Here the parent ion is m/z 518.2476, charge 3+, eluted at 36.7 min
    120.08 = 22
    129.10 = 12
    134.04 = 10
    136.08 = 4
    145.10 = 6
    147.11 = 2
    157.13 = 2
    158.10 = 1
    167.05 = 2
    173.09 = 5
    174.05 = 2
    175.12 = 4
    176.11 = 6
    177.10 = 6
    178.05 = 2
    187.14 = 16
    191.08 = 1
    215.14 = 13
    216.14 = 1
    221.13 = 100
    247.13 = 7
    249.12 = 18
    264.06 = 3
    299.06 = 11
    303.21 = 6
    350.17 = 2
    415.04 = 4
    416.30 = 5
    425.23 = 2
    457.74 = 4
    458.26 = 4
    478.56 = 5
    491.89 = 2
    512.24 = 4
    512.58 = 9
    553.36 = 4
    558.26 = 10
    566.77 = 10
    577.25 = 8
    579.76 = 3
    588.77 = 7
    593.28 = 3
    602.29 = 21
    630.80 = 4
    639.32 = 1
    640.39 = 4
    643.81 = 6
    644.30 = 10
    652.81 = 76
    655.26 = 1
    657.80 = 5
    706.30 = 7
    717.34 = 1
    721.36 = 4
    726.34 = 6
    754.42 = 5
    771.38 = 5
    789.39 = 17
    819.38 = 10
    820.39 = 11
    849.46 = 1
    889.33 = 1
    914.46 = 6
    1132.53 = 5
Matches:
1. TFTAW[Dioxidation]C[Carbamidomethyl]NSHLRK (prob. 90%)
Mass error: -2.7 ppm | Matched intensity: 63% | Bond coverage: 11 of 11 | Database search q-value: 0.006 | Stretches of unproven order: none
Identified fragments:
| m/z | ion |
|---|---|
| 221.13 | a2 |
| 652.81 | y10²⁺ |
| 120.08 | imm F |
| 602.29 | y9²⁺ |
| 249.12 | b2 |
| 129.10 | y1-H2O |
| 644.30 | y10-NH3²⁺ |
| 558.26 | y8-NH3²⁺ |
| 566.77 | y8²⁺ |
| 145.10 | int TA-CO |
| 726.34 | y11²⁺ |
| 303.21 | y2 |
| 643.81 | y10-H2O²⁺ |
| 914.46 | y7 |
| 1132.53 | y8 |
| 754.42 | y6 |
| 173.09 | int TA |
| 416.30 | y3 |
| 640.39 | y5 |
| 553.36 | y4 |
| 512.24 | prec-H2O³⁺ |
| 457.74 | y7²⁺ |
| 593.28 | y9-H2O²⁺ |
| 147.11 | y1 |
| 350.17 | b3 |
| 717.34 | y11-H2O²⁺ |

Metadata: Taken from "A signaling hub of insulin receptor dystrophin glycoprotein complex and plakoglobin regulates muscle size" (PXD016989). The biological source of the sample is Mus musculus. Sample details: extract: anion exchange (Resource Q) protein complex fraction, SDS-PAGE lane in-gel digest. Cleaved with trypsin. Acquired on Q Exactive with HCD.